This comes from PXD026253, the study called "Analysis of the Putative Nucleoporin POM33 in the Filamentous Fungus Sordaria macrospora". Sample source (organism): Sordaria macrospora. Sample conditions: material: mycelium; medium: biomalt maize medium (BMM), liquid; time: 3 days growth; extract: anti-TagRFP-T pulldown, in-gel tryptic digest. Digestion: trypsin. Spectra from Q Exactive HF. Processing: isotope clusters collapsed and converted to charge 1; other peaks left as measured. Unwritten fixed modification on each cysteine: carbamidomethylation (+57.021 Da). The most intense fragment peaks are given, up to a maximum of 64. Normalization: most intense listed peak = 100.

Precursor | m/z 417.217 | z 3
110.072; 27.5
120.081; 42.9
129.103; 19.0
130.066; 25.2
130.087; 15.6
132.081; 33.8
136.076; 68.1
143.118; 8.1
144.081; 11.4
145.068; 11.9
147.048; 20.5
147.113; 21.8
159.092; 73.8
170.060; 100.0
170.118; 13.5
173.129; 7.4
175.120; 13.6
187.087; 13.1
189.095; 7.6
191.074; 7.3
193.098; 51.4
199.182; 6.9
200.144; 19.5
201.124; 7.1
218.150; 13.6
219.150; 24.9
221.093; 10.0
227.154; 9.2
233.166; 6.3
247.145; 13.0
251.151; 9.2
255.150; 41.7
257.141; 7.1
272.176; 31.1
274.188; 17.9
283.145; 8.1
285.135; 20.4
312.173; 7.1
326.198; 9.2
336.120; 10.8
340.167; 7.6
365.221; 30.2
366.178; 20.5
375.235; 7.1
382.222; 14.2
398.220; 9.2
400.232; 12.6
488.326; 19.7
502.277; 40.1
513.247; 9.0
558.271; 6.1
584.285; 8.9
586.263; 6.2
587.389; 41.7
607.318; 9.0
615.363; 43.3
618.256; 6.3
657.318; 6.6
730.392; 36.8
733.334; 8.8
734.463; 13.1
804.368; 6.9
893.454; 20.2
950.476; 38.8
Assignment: WLGYDLHFAK
Match confidence: near certain
PTMs: none; Theoretical neutral mass: 1248.6291 Da; Matched intensity: 45%; Cleavages seen: 8 of 9; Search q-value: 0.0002; Protein match: Dolichyl-phosphate-mannose--protein mannosyltransferase (SMACR_08483, A0A8S8ZXY6); Location: 765-774; Taxon: Sordaria macrospora; Measured neutral mass: 1248.629 Da
Marked peaks:
110.072; 27.5 = imm. H
120.081; 42.9 = imm. F
129.103; 19.0 = y1-H2O
130.066; 25.2 = n/a
130.087; 15.6 = y1-NH3
132.081; 33.8 = n/a
136.076; 68.1 = imm. Y
143.118; 8.1 = n/a
144.081; 11.4 = n/a
145.068; 11.9 = n/a
147.048; 20.5 = n/a
147.113; 21.8 = y1
159.092; 73.8 = imm. W
170.060; 100.0 = n/a
170.118; 13.5 = n/a
173.129; 7.4 = n/a
175.120; 13.6 = n/a
187.087; 13.1 = n/a
189.095; 7.6 = n/a
191.074; 7.3 = n/a
193.098; 51.4 = n/a
199.182; 6.9 = n/a
200.144; 19.5 = n/a
201.124; 7.1 = y2-NH3
218.150; 13.6 = y2
219.150; 24.9 = n/a
221.093; 10.0 = n/a
227.154; 9.2 = n/a
233.166; 6.3 = n/a
247.145; 13.0 = n/a
251.151; 9.2 = n/a
255.150; 41.7 = n/a
257.141; 7.1 = n/a
272.176; 31.1 = a2
274.188; 17.9 = n/a
283.145; 8.1 = n/a
285.135; 20.4 = n/a
312.173; 7.1 = n/a
326.198; 9.2 = n/a
336.120; 10.8 = internal-GYD
340.167; 7.6 = n/a
365.221; 30.2 = y3
366.178; 20.5 = internal-DLH
375.235; 7.1 = n/a
382.222; 14.2 = n/a
398.220; 9.2 = internal-LHF
400.232; 12.6 = n/a
488.326; 19.7 = n/a
502.277; 40.1 = y4
513.247; 9.0 = internal-DLHF
558.271; 6.1 = n/a
584.285; 8.9 = n/a
586.263; 6.2 = n/a
587.389; 41.7 = n/a
607.318; 9.0 = n/a
615.363; 43.3 = y5
618.256; 6.3 = n/a
657.318; 6.6 = n/a
730.392; 36.8 = y6
733.334; 8.8 = n/a
734.463; 13.1 = n/a
804.368; 6.9 = n/a
893.454; 20.2 = y7
950.476; 38.8 = y8